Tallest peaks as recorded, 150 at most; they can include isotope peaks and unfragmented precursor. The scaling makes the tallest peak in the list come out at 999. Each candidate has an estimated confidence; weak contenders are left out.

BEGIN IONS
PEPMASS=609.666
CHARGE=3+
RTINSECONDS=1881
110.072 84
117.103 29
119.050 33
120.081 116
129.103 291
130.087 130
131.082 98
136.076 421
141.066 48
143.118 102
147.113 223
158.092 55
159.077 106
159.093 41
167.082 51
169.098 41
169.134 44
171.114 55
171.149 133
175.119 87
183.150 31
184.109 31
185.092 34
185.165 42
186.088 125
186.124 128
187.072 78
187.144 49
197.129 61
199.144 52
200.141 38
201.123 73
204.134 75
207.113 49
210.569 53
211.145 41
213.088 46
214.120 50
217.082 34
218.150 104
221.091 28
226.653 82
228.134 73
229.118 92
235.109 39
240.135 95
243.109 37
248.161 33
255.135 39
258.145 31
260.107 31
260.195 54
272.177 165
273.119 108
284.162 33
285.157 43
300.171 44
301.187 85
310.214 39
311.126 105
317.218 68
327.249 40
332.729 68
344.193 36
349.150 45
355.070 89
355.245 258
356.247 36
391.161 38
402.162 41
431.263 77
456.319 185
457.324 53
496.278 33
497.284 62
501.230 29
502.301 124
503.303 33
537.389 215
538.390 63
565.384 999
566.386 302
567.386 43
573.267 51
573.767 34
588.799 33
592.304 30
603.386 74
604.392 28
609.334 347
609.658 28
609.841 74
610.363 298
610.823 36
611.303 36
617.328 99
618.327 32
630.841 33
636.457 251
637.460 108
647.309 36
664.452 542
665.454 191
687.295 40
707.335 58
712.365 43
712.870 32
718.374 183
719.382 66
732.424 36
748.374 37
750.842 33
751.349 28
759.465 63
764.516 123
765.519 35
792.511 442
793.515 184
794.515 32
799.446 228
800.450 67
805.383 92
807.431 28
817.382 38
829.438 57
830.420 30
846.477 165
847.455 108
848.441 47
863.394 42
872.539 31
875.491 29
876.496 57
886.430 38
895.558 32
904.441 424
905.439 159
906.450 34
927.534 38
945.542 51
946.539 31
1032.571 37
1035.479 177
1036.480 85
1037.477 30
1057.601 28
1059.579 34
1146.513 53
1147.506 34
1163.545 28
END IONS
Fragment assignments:
* 147.113 = y1 +K
* 218.150 = y2 +A
* 317.218 = y3 +V
* 431.263 = y4 +N
* 502.301 = y5 +A
* 617.328 = y6 +D
* 718.374 = y7 +T
* 904.441 = y9 +GE
* 1035.479 = y10 +M
* 1163.545 = y11 +Q
* 355.245 = b3 +RVV
* 226.653 = b4(2+) +P
* 565.384 = b5 +L
* 664.452 = b6 +V
* 332.729 = b6(2+)
* 792.511 = b7 +Q
* 129.103 = y1-H2O
* 130.087 = y1-NH3
* 200.141 = y2-H2O
* 201.123 = y2-NH3
* 886.430 = y9-H2O
* 1146.513 = y11-NH3
* 573.267 = y11-H2O(2+)
* 120.081 = b2-NH3(2+)
* 327.249 = a3
* 537.389 = a5
* 636.457 = a6
* 764.516 = a7
* 143.118 = int. VA-CO
* 158.092 = int. AN-CO
* 159.077 = int. GE-CO
* 169.134 = int. VP-CO
* 171.114 = int. VA
* 171.149 = int. VV-CO
* 183.150 = int. PL-CO
* 186.088 = int. AN
* 186.124 = int. NV-CO
* 187.072 = int. GE
* 197.129 = int. VP
* 199.144 = int. VV
* 211.145 = int. PL
* 214.120 = int. NV
* 217.082 = int. TD
* 228.134 = int. VQ
* 260.107 = int. QM
* 285.157 = int. ANV
* 310.214 = int. VPL
* 402.162 = int. TDAN
* 356.247 = b3 13C
* 503.303 = y5 13C
* 538.390 = a5 13C
* 566.386 = b5 13C
* 567.386 = b5 13C2
* 573.767 = y11-H2O(2+) 13C
* 618.327 = y6 13C
* 637.460 = a6 13C
* 665.454 = b6 13C
* 719.382 = y7 13C
* 765.519 = a7 13C
* 793.515 = b7 13C
* 794.515 = b7 13C2
* 905.439 = y9 13C
* 906.450 = y9 13C2
* 1036.480 = y10 13C
* 1037.477 = y10 13C2
Assignment: RVVPLVQMGETDANVAK 99%
Mods: none | Backbone bonds with an ion: 13 of 16 | Protein match: Corrinoid adenosyltransferase MMAB (MMAB, Q96EY8) | Order taken from the database: R1-V3, G9-E10

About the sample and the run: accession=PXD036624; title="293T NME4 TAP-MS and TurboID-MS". The sample comes from Homo sapiens. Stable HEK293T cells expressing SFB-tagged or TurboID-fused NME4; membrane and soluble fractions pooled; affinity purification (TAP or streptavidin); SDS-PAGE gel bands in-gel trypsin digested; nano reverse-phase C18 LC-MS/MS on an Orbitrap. Experimental condition: strain: HEK293T; material: cells; treatment: bait: NME4. Digestion: trypsin. Run on Q Exactive HF, fragmented with HCD.